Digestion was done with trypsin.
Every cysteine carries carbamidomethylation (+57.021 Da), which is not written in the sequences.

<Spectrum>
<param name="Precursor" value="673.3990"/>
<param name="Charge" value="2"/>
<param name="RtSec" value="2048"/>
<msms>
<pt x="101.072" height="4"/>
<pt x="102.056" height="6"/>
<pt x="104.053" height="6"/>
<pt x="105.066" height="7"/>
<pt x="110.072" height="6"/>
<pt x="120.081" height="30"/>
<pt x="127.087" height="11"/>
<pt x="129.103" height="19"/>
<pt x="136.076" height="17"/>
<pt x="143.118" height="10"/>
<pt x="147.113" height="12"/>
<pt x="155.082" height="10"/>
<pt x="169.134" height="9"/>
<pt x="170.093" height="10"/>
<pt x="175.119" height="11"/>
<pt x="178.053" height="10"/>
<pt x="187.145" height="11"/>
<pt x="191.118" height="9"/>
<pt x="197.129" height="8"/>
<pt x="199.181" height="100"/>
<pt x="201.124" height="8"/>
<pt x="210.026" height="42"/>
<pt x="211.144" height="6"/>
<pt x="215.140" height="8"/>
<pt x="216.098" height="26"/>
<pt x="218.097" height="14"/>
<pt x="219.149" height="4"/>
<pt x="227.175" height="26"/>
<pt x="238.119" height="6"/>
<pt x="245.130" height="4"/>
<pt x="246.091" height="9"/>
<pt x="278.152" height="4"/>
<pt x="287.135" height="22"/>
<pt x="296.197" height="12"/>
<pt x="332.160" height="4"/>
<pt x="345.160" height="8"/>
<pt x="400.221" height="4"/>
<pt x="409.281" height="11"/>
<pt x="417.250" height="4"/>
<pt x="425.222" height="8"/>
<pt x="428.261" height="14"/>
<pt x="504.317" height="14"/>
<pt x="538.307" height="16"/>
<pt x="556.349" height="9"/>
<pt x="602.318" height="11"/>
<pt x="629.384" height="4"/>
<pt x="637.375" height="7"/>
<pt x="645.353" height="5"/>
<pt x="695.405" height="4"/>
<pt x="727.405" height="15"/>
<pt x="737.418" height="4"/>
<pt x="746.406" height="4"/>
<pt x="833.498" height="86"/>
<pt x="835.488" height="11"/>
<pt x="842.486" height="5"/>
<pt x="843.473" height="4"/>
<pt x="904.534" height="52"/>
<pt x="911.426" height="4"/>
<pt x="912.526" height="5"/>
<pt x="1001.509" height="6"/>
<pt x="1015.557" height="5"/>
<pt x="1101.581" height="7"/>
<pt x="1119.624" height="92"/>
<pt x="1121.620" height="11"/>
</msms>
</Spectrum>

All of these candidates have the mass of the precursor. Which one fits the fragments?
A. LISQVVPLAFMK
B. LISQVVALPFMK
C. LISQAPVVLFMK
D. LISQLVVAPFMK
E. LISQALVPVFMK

C, sequence LISQAPVVLFMK. How many b and y ions match? 6 for A, 6 for B, 10 for C, 6 for D and 8 for E.

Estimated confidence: 99%
Peak annotations:
  199.181 a2
  1119.624 y10
  833.498 y7
  904.534 y8
  120.081 imm. F
  216.098 int. SQ
  227.175 b2
  287.135 int. SQA
  129.103 y1-H2O
  538.307 y4
  147.113 y1
  296.197 b3-H2O
  409.281 int. PVVL
  169.134 int. PV-CO
  556.349 int. PVVLF
  197.129 int. PV
  425.222 y3
  201.124 int. IS
  637.375 y5
  104.053 imm. M
  1015.557 y9-NH3
  400.221 int. ISQA
  278.152 y2
  417.250 y7^2+
  101.072 imm. Q